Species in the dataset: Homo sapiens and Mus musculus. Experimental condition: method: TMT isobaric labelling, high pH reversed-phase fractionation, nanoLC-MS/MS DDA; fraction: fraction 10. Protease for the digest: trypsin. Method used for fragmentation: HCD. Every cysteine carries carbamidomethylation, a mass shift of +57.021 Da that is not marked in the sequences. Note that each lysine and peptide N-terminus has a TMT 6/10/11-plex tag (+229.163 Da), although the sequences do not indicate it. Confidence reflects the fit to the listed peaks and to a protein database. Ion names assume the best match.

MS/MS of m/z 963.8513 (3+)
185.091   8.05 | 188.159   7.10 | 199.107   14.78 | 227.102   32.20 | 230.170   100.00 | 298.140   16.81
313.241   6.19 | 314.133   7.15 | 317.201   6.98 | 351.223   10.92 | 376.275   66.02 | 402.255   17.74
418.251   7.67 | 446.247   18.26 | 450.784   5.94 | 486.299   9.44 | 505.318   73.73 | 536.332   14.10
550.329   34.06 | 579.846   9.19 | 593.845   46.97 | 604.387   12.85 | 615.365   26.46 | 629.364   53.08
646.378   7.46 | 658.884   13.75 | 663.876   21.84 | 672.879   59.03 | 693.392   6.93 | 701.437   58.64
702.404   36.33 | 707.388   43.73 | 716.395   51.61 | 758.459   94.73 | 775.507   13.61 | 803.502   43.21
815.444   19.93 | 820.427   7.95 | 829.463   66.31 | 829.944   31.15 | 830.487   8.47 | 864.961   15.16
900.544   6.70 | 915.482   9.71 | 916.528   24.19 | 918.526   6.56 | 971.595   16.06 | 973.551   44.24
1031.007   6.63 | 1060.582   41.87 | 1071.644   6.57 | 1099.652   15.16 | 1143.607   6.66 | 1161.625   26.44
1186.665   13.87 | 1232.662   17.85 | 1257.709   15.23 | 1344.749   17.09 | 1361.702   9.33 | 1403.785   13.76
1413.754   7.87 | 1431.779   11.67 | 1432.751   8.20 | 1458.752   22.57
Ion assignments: 185.09 int SP | 199.11 int PE-CO | 227.10 int PE | 230.17 whole tag | 298.14 int PEA | 314.13 int SPE | 317.20 b1+ | 351.22 y4++ | 376.28 y1+ | 402.26 b3++ | 418.25 a2+ | 446.25 b2+ | 450.78 b4++ | 486.30 b5++ | 505.32 y2+ | 550.33 b6++ | 593.85 b7++ | 604.39 y3+ | 629.36 b8++ | 663.88 b9-H2O++ | 672.88 b9++ | 701.44 y4+ | 707.39 b10-H2O++ | 716.40 b10++ | 758.46 y5+ | 775.51 a3+ | 803.50 b3+ | 820.43 b12-H2O++ | 864.96 b13++ | 900.54 b4+ | 915.48 b14++ | 916.53 y7+ | 971.60 b5+ | 973.55 y8+ | 1060.58 y9+ | 1099.65 b6+ | 1161.63 y10+ | 1232.66 y11+ | 1257.71 b8+ | 1344.75 b9+ | 1361.70 y12+ | 1403.79 a10+ | 1431.78 b10+ | 1458.75 y13+
Match: SEKPAQSASSPEATSGSAGPVEK 0.99
Formula: C114[13C]12H208N29[15N]3O44
Monoisotopic mass: 2888.5336 Da
Precursor mass error: -0.5 ppm
Explained intensity: 80%
Bonds covered: 21 of 22
Protein match: Histone-lysine N-methyltransferase NSD3 (Nsd3, Q6P2L6)
Protein positions: 552-574
Protein's organism: Mus musculus
Observed mass: 2888.532 Da
Order taken from the database: S17-A18